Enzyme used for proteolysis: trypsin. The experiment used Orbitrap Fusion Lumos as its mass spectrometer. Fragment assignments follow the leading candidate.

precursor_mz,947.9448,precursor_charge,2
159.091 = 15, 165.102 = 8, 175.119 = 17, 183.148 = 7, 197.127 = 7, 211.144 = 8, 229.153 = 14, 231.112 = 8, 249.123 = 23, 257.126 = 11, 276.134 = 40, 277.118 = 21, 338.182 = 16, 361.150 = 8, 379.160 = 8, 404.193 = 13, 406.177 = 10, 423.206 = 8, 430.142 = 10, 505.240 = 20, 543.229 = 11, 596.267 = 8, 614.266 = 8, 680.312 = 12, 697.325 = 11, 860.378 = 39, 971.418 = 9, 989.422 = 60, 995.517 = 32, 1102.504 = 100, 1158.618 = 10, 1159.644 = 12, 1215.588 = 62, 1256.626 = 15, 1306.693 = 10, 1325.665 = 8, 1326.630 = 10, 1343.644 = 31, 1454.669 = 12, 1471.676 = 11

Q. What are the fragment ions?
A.
m/z 175.119: y1
m/z 338.182: y2
m/z 596.267: y4
m/z 860.378: y6
m/z 989.422: y7
m/z 1102.504: y8
m/z 1215.588: y9
m/z 1343.644: y10
m/z 277.118: b2
m/z 971.418: y7-H2O
m/z 1326.630: y10-NH3
m/z 1454.669: y11-NH3
m/z 406.177: b3-H2O
m/z 249.123: a2
m/z 257.126: int. QQ
m/z 276.134: int. FQ
m/z 404.193: int. FQQ
m/z 423.206: int. FFQ

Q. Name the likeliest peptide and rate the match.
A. EFFQQIIEYTEEYR
Estimated probability: 99%

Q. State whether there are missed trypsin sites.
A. No, none.

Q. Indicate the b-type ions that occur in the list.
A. b2.